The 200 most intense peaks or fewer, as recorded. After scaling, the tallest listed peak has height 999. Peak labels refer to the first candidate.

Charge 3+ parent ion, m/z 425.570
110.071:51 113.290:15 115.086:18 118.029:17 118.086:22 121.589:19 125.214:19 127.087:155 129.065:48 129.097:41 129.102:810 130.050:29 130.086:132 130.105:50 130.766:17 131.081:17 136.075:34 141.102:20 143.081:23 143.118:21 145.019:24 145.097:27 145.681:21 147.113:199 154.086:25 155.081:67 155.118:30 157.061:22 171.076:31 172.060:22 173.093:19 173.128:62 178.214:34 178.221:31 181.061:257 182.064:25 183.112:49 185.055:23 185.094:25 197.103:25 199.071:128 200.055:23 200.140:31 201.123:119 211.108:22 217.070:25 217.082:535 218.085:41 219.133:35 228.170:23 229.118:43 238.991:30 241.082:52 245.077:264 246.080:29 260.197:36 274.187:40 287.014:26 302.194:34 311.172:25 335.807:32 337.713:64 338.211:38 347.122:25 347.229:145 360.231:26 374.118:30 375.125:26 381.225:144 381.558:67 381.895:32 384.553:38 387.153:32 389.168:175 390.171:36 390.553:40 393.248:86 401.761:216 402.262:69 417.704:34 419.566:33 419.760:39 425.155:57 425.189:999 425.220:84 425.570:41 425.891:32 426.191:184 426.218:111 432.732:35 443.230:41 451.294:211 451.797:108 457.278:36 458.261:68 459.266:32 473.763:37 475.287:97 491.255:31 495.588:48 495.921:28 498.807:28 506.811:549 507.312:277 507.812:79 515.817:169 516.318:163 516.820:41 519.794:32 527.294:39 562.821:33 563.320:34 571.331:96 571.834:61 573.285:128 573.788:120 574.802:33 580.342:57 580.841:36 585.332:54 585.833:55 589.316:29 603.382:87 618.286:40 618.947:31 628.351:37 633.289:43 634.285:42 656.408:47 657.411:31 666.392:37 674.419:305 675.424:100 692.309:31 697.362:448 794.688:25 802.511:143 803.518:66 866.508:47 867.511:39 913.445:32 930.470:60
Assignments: 147.113: y1, 260.197: y2, 347.229: y3, 475.287: y4, 603.382: y5, 302.194: y5^2+, 674.419: y6, 337.713: y6^2+, 802.511: y7, 401.761: y7^2+, 451.294: y8^2+, 515.817: y9^2+, 580.342: y10^2+, 245.077: b2, 374.118: b3, 129.102: y1-H2O, 130.086: y1-NH3, 457.278: y4-H2O, 458.261: y4-NH3, 656.408: y6-H2O, 393.248: y7-NH3^2+, 506.811: y9-H2O^2+, 571.331: y10-H2O^2+, 217.082: a2, 419.566: precursor-H2O^3+, 425.570: precursor^3+, 173.128: internal SL-CO, 183.112: internal SL-H2O, 200.140: internal KA, 201.123: internal SL, 211.108: internal EV-H2O, 228.170: internal VK, 229.118: internal EV, 130.105: y1-H2O iso1, 218.085: a2 iso1, 246.080: b2 iso1, 402.262: y7^2+ iso1, 451.797: y8^2+ iso1, 459.266: y4-NH3 iso1, 507.312: y9-H2O^2+ iso1, 507.812: y9-H2O^2+ iso2, 516.318: y9^2+ iso1, 516.820: y9^2+ iso2, 571.834: y10-H2O^2+ iso1, 580.841: y10^2+ iso1, 657.411: y6-H2O iso1, 675.424: y6 iso1, 803.518: y7 iso1
Candidate: DEEVKAKQSLK (high)
PTMs: none | Matched intensity: 52% | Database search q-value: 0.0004 | Source protein: Solute carrier family 2, facilitated glucose transporter member 2 (SLC2A2, P11168) | Position in protein: 251-261 | Species: Homo sapiens

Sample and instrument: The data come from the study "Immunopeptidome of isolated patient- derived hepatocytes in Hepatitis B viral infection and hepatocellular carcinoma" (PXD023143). organism=Homo sapiens. Sample conditions: extract: HLA-I bound peptides (immunoprecipitation). These peptides were analyzed without prior protease digestion. MS instrument: Orbitrap Fusion Lumos | fragmentation: HCD.